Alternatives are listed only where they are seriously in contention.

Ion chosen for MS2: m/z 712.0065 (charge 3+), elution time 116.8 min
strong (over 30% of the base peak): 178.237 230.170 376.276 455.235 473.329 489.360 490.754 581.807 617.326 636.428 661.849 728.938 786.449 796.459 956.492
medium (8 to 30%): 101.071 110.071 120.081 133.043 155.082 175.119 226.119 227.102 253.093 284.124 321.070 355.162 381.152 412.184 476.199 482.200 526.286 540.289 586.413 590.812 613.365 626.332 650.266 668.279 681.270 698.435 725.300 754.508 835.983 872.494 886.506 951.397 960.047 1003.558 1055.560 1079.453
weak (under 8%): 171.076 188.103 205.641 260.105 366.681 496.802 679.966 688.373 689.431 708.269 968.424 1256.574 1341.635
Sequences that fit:
#1 DHQTWGPEQVC(cam)C(cam)FLK(tmt) (confidence 99%)
Modifications: carbamidomethylation on C11, carbamidomethylation on C12 and a TMT 6/10/11-plex tag on K15; Chemical formula: C91[13C]4H141N24[15N]O27S2; Precursor error: +0.1 ppm; Intensity explained: 43%; Bond coverage: 12 of 14; Taxon: Felis catus
Peak labels: y1 376.276; y2 489.360; y4 796.459; whole tag 230.170; y5 956.492; y3 636.428; immonium F 120.081; b6 725.300; b5 668.279; immonium H 110.071; b2 253.093; b4 482.200; b9 1079.453; b3 381.152; y6 1055.560; b8^2 476.199; b8 951.397; GPE internal 284.124; PEQ internal 355.162; immonium Q 101.071; immonium C(cam) 133.043; b5-18 650.266; GPEQ internal 412.184; b6-17 708.269

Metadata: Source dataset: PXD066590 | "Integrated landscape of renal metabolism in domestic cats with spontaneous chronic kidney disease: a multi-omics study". The analysed material came from Felis catus. Conditions of this sample: material: kidney medulla. Proteolysis: trypsin. MS used: Orbitrap Fusion Lumos.